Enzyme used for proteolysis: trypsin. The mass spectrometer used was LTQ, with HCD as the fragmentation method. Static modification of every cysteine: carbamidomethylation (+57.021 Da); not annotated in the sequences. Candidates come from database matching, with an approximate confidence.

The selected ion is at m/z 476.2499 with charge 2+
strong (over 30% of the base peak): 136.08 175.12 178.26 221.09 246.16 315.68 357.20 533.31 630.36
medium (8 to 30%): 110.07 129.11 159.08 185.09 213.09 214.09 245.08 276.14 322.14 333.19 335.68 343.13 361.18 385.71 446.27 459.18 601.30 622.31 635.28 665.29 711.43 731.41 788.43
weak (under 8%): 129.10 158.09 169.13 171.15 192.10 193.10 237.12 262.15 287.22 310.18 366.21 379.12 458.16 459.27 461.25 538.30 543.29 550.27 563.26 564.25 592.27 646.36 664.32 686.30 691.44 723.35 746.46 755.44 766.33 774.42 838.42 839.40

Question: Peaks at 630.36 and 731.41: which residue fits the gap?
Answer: That is a gap of 101.05, so it matches threonine (T) (residue mass 101.05).

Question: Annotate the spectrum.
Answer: y1 at 175.12 | y2 at 262.15 | y3 at 333.19 | y4 at 446.27 | y5 at 533.31 | y6 at 630.36 | y6++ at 315.68 | y7 at 731.41 | y7++ at 366.21 | y8 at 788.43 | b2 at 221.09 | b3 at 322.14 | y1-NH3 at 158.09 | y7-H2O++ at 357.20 | y8-H2O++ at 385.71 | b6-H2O at 601.30 | a2 at 193.10 | internal-GT at 159.08 | internal-PS at 185.09 | imm. Y at 136.08

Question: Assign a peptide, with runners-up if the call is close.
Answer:
#1 YGTPSIASR, probability 0.99

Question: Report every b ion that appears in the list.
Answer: b2 and b3.

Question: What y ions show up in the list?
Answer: y1, y2, y3, y4, y5, y6, y7 and y8.

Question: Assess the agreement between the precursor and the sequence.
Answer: m/z calculated: 476.2483. Resulting error: +3.3 ppm.

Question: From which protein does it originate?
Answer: Ferrochelatase (hemH, Q2K4C4), residues 121 to 129.